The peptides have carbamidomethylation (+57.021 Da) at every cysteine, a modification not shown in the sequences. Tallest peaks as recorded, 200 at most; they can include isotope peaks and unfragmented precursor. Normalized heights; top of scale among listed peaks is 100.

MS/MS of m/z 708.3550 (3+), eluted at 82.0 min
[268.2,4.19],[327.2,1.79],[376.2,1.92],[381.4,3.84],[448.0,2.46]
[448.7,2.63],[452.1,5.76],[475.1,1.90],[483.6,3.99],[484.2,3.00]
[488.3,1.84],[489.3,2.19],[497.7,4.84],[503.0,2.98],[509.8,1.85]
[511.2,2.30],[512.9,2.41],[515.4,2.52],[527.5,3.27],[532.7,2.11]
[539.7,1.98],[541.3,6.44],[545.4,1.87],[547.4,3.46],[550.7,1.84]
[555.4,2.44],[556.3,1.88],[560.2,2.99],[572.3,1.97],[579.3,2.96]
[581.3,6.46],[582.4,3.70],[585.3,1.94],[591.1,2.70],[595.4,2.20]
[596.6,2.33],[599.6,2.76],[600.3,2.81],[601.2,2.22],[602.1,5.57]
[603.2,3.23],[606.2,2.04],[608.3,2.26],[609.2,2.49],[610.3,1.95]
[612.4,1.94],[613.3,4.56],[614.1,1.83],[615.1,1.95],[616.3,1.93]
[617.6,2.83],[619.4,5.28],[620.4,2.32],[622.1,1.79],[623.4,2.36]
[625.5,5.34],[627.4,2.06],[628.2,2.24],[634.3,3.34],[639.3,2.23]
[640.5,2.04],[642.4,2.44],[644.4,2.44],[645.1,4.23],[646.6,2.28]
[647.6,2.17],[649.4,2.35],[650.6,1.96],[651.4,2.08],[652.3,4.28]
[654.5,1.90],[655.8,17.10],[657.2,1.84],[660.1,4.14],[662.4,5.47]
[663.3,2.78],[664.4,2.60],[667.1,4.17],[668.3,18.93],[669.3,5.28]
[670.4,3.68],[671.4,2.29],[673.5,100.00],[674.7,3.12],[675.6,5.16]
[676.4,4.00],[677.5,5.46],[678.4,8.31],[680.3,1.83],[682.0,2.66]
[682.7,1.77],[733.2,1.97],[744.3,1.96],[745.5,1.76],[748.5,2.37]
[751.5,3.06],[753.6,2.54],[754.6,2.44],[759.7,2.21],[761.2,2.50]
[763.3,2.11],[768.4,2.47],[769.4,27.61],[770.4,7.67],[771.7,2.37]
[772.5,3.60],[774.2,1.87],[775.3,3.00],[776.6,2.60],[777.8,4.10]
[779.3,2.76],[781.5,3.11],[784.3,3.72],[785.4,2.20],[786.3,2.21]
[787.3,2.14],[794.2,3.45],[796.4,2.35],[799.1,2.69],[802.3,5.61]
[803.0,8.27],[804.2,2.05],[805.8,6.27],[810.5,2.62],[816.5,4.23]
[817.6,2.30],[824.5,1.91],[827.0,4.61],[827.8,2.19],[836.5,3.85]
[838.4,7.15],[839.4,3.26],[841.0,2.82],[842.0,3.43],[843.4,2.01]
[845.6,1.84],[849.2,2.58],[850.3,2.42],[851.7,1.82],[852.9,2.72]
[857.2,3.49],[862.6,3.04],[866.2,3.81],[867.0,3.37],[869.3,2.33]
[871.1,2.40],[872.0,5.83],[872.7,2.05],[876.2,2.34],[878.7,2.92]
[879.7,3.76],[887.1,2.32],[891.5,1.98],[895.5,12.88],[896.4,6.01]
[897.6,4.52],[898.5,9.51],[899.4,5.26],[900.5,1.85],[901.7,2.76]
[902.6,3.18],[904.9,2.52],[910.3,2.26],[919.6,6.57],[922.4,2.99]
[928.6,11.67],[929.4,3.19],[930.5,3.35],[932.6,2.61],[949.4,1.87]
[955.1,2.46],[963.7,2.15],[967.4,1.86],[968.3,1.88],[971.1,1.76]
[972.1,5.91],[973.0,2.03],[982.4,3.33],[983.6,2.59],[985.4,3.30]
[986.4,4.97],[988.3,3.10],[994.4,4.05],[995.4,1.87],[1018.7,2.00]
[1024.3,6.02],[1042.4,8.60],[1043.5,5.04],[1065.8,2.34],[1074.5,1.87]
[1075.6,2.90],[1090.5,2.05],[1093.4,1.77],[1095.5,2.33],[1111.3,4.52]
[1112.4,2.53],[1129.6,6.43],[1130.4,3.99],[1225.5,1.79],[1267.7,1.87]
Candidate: GTHTGVWVGVSGSETSEALSR(+6)
Match confidence: 98%
Competing matches: none
Modifications: a heavy SILAC label on R21
Bond coverage: 10 of 20
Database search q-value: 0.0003
Organism: Homo sapiens
Order not fixed by the main ion series: G1-T2, H3-V8, G12-S13, E17-L19, S20-R21
Ions assigned: y5+ at 581.3, y19+++ at 655.8, y6+ at 668.3, y6+ 13C at 669.3, y7+ at 769.4, y7+ 13C at 770.4, b8+ at 838.4, b8+ 13C at 839.4, b9+ at 895.5, b9+ 13C at 896.4, y8+ at 898.5, y8+ 13C at 899.4, b19++ at 928.6, y10+ at 1042.4, y10+ 13C at 1043.5, y11+ at 1129.6, y11+ 13C at 1130.4

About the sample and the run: Material from Homo sapiens was analysed. The sample: strain: RPE-1; material: cell lysate; extract: GFP nanotrap immunoprecipitation; silac channels: GFP (light), GFP-SNX3 (medium), GFP-SNX12 (heavy). Enzyme: trypsin. Run on LTQ Orbitrap Velos, fragmented with CID. Fragment masses are of low resolution, good to about 0.5 m/z.